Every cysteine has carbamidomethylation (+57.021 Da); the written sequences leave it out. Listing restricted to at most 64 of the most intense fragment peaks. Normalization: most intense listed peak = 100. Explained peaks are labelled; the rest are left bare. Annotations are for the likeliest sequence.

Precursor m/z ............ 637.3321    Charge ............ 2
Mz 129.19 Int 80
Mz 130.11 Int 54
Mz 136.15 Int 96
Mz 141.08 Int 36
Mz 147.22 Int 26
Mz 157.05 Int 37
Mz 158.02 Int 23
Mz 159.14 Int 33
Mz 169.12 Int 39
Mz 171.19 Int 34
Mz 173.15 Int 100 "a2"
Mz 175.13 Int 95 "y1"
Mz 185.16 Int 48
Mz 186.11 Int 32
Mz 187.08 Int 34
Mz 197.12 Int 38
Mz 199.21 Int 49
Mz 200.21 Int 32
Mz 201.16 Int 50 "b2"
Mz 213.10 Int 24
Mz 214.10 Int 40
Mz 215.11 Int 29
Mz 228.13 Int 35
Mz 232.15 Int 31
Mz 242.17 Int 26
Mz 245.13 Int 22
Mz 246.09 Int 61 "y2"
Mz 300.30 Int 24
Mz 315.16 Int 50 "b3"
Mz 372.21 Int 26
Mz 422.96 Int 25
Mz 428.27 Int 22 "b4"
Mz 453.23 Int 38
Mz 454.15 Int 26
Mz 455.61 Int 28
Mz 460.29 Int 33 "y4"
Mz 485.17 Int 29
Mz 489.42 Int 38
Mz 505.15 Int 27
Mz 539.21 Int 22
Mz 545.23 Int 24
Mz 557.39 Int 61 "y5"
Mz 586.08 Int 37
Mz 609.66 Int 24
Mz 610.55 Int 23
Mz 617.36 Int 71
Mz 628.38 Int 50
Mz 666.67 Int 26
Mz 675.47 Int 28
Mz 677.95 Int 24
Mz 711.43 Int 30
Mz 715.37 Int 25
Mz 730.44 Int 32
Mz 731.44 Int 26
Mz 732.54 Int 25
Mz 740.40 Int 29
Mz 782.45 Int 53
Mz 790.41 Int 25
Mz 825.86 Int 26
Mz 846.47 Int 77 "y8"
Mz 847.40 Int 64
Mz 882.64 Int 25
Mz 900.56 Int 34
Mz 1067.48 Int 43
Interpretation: SLNLAM[Oxidation]APDVAR
Probability correct: 99%
Modifications: oxidation on M6 | Calculated monoisotopic mass: 1272.6496 Da | Error: +0.0 ppm | Bond coverage: 7 of 11 | Protein's organism: Mycolicibacterium smegmatis | Stretches of unproven order: S1-L2, A5-A7, D9-V10

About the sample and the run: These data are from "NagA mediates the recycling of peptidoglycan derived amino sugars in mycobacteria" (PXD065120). The sample analysed here came from Mycolicibacterium smegmatis. Sample conditions: material: whole cells; medium: Middlebrook 7H9; time: mid-exponential phase (OD600 0.8); genotype: wild type. Digestion enzyme: trypsin. Measured on Orbitrap Fusion. Fragment masses are of low resolution, good to about 0.5 m/z.